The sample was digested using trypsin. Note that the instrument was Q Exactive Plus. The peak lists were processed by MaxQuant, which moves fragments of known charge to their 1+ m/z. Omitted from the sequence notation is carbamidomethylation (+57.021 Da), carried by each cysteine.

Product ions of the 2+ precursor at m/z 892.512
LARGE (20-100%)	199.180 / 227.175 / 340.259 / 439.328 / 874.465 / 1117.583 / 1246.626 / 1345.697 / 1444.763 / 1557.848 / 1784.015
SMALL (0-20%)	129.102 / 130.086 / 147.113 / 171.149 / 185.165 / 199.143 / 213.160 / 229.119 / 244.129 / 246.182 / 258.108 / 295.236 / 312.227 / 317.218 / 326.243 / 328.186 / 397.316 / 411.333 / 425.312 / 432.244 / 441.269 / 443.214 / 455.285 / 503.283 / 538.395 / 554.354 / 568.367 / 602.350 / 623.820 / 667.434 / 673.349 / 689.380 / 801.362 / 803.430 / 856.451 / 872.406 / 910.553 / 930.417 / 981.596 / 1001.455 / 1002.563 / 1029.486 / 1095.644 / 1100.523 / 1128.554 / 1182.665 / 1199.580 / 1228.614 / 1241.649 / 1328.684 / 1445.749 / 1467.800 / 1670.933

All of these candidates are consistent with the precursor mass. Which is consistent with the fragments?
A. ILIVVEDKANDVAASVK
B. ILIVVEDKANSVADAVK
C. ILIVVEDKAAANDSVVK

(B)

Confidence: 99%
Fragment ions:
227.175  b2
1784.015  prec
340.259  b3
1345.697  y13
1246.626  y12
1444.763  y14
199.180  a2
439.328  b4
874.465  y9
1557.848  y15
1117.583  y11
147.113  y1
425.312  LIVV internal
1002.563  y10
129.102  y1-H2O
803.430  y8
317.218  y3
326.243  LIV internal
503.283  y5
246.182  y2
213.160  IV internal
673.349  y13^2+
411.333  a4
130.086  y1-NH3
1228.614  y12-H2O
185.165  IV-CO internal
432.244  y4
538.395  b5
312.227  IVV internal
981.596  b9
689.380  y7
1670.933  y16
1467.800  b14
199.143  VV internal
667.434  b6
441.269  IVVE internal
171.149  VV-CO internal
602.350  y6
1328.684  y13-NH3
910.553  b8
623.820  y12^2+
1182.665  b11
244.129  DK internal
443.214  VVED internal
1095.644  b10
856.451  y9-H2O
328.186  VVE internal
229.119  VE internal
258.108  ADA internal